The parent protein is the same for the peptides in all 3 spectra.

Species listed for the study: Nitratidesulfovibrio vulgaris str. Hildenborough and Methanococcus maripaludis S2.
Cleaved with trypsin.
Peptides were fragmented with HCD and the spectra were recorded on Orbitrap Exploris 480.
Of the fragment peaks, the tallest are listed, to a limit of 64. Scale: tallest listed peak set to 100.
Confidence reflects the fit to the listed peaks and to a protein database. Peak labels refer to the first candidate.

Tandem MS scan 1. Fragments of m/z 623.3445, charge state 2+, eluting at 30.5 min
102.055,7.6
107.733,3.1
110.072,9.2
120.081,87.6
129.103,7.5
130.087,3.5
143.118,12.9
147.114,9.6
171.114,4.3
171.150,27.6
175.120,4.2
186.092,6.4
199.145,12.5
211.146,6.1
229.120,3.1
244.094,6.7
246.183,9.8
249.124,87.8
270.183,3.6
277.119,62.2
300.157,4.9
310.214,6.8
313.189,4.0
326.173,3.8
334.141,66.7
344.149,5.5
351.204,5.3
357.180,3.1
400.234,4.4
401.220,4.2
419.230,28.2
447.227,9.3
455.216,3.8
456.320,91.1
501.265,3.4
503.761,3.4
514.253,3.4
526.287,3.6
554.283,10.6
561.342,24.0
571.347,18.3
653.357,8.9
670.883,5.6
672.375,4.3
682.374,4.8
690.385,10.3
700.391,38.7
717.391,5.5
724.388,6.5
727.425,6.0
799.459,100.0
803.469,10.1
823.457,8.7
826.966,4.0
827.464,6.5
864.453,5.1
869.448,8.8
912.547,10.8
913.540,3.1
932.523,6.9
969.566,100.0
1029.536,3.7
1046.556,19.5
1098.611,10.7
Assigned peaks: 147.114 y1; 246.183 y2; 456.320 y4; 571.347 y5; 700.391 y6; 799.459 y7; 400.234 y7^2; 912.547 y8; 969.566 y9; 1098.611 y10; 277.119 b2; 334.141 b3; 447.227 b4; 129.103 y1-H2O; 130.087 y1-NH3; 682.374 y6-H2O; 249.124 a2; 419.230 a4; 143.118 int. GI-CO; 171.114 int. GI; 211.146 int. PL; 229.120 int. VE; 270.183 int. GIV; 300.157 int. EGI; 310.214 int. PLV; 326.173 int. DPL; 344.149 int. VED; 455.216 int. EDPL; 102.055 imm. E; 120.081 imm. F
Rank 1: FEGIVEDPLVK
Assignment confidence: 0.99

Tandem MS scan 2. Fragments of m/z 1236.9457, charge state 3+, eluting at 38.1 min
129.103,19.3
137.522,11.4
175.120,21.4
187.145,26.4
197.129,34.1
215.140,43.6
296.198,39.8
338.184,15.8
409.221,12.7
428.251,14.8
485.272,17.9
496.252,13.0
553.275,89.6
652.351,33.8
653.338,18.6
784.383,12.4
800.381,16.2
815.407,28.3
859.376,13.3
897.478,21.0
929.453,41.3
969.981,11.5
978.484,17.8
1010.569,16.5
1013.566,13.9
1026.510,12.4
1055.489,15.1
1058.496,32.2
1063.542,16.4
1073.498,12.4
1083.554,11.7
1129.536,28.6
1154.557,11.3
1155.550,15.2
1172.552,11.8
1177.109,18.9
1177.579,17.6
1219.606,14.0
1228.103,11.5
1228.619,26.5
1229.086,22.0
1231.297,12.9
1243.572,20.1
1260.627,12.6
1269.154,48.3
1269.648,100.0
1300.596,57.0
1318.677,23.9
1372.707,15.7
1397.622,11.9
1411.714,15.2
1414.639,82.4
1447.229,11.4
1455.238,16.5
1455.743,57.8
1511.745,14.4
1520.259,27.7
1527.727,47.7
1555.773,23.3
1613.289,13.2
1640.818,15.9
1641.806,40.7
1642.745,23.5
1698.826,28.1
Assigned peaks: 175.120 y1; 338.184 y2; 409.221 y3; 496.252 y4; 553.275 y5; 652.351 y6; 815.407 y7; 929.453 y8; 1058.496 y9; 1129.536 y10; 1243.572 y11; 1300.596 y12; 1414.639 y13; 1527.727 y14; 1640.818 y15; 1269.154 y24^2; 1318.677 y25^2; 1411.714 y26^2; 1455.238 y27^2; 215.140 b2; 428.251 b4; 485.272 b5; 800.381 b8; 1073.498 b10; 1172.552 b11; 978.484 b19^2; 1397.622 y13-NH3; 1260.627 y24-NH3^2; 197.129 b2-H2O; 296.198 b3-H2O; 1055.489 b10-H2O; 1154.557 b11-H2O; 1155.550 b11-NH3; 1026.510 b20-NH3^2; 1520.259 b29-H2O^2; 1641.806 b32-H2O^2; 187.145 a2; 1269.648 y24^2 13C
Rank 1: ITVNGDAESWVGQNLKGGEIIINGNAENYVGSAYR
Assignment confidence: 0.99

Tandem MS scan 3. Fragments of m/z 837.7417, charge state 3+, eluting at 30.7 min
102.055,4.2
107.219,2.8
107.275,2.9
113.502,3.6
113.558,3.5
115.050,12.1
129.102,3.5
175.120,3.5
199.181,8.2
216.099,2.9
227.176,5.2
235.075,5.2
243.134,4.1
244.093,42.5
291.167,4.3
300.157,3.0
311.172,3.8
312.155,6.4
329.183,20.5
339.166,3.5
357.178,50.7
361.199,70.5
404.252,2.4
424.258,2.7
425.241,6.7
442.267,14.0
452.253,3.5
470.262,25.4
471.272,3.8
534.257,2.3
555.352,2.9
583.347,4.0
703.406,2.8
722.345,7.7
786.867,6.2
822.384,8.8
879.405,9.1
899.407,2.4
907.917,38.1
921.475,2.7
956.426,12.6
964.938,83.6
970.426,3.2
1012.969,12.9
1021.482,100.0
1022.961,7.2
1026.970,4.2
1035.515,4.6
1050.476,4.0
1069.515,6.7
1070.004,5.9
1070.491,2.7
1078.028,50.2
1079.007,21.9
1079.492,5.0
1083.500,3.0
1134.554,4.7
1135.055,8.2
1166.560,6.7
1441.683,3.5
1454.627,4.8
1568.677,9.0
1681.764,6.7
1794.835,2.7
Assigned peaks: 175.120 y1; 361.199 y2; 534.257 y9^2; 722.345 y12^2; 786.867 y13^2; 822.384 y14^2; 879.405 y15^2; 907.917 y16^2; 964.938 y17^2; 1021.482 y18^2; 1078.028 y19^2; 1134.554 y20^2; 115.050 b2; 244.093 b3; 357.178 b4; 470.262 b5; 583.347 b6; 1050.476 y9-NH3; 899.407 y16-NH3^2; 956.426 y17-NH3^2; 1012.969 y18-NH3^2; 1069.515 y19-NH3^2; 339.166 b4-H2O; 452.253 b5-H2O; 921.475 b10-H2O; 216.099 a3; 329.183 a4; 442.267 a5; 555.352 a6; 199.181 int. II-CO; 227.176 int. II; 243.134 int. EI; 300.157 int. GEI; 102.055 imm. E; 1135.055 y20^2 13C
Rank 1: GGEIIINGNAENYVGSAYRGDWR
Assignment confidence: 0.99
Likely interfering peptide: SM[Oxidation]FQMNSMGLEISGK/2 at m/z 838.38, with 235.075 b2; 291.167 y3; 404.252 y4; 1035.515 y10; 1166.560 y11; 1441.683 y13

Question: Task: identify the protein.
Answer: Tungsten-containing formylmethanofuran dehydrogenase 2 subunit C (fwdC, P0CW43, Methanococcus maripaludis).

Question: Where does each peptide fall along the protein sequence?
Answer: ITVNGDAESWVGQNLKGGEIIINGNAENYVGSAYR (104-138), GGEIIINGNAENYVGSAYRGDWR (120-142), FEGIVEDPLVK (221-231).

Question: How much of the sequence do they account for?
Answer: That is 50 of 272 residues, so 18%.